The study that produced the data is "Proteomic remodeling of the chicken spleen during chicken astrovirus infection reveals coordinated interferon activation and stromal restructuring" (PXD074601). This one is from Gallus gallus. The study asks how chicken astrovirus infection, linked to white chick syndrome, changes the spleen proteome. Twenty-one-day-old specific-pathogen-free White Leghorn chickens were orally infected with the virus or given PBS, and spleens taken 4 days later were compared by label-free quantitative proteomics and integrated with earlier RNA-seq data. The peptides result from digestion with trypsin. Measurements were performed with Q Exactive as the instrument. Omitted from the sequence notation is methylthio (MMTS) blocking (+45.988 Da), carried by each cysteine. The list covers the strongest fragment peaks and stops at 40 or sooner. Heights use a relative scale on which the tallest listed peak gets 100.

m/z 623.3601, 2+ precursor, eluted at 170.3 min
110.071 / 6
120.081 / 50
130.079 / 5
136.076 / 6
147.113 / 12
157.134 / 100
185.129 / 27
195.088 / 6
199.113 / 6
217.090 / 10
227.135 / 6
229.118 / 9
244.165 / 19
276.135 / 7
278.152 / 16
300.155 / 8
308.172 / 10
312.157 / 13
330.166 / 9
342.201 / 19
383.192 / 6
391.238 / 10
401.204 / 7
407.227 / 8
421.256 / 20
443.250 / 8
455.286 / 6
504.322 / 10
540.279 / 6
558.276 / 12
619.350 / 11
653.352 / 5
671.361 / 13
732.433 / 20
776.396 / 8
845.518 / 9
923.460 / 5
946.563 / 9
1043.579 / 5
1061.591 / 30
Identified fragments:
y1 147.11
a2 157.13
b2 185.13
int ID 229.12
y2 278.15
b3 300.16
int IDT-H2O 312.16
int IDT 330.17
int LLD 342.20
b4-H2O 383.19
y3 391.24
b4 401.20
int IDTL 443.25
int LLDL 455.29
y4 504.32
y5 619.35
y6 732.43
y7 845.52
y8 946.56
y9-H2O 1043.58
y9 1061.59
Possible identities:
1. AIDTLLDLIMK (99%)
Modifications: none; Formula: C56H100N12O17S; Calculated mass: 1244.7050 Da; Precursor mass error: +0.5 ppm; Bonds covered: 9 of 10; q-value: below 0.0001; Protein: small monomeric GTPase (RAB27A, A0A8V0ZEG2); Position in protein: 173-183; Residues the ladder does not order: A1-I2
Probably mixed in: HGLIPEEFFQFLYPK (3+), giving b2 195.09, y2 244.17, b3 308.17, y3 407.23, b4 421.26, b7 776.40, b8 923.46